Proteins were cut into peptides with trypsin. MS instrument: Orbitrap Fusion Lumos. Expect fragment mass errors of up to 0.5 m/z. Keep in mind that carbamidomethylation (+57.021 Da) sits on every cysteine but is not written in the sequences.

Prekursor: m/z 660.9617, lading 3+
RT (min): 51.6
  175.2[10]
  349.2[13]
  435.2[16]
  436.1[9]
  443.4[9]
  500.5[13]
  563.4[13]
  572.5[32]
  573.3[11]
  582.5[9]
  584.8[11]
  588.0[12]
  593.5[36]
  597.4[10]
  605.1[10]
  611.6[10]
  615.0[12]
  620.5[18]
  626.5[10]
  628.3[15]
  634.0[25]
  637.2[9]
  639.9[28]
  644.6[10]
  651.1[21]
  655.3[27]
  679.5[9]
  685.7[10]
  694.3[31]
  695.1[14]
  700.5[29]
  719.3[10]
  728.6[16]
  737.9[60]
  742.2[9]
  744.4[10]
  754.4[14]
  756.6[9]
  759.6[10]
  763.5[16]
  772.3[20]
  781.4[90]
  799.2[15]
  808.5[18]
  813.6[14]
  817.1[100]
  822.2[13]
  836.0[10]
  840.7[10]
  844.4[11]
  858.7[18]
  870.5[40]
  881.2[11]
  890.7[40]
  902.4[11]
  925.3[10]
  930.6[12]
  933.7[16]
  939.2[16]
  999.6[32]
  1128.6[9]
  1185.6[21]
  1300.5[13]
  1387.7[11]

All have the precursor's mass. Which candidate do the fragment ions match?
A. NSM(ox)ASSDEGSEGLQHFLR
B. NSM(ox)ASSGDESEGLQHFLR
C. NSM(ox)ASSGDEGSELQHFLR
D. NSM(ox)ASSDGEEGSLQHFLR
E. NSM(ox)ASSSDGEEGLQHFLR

NSM(ox)ASSSDGEEGLQHFLR, option E. A count of matched b and y ions gives 18 for A, 18 for B, 14 for C, 14 for D and 22 for E.

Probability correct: 99%
Fragment matches: 175.2 y1, 349.2 b3, 435.2 y3, 500.5 y8++, 572.5 y4, 573.3 y4 M+1, 584.8 b12++, 593.5 y10++, 651.1 y11++, 655.3 precursor-H2O+++, 694.3 y12++, 700.5 y5, 737.9 y13++, 781.4 y14++, 813.6 y6, 817.1 y15++, 870.5 y7, 890.7 y16++, 999.6 y8, 1128.6 y9, 1185.6 y10, 1300.5 y11, 1387.7 y12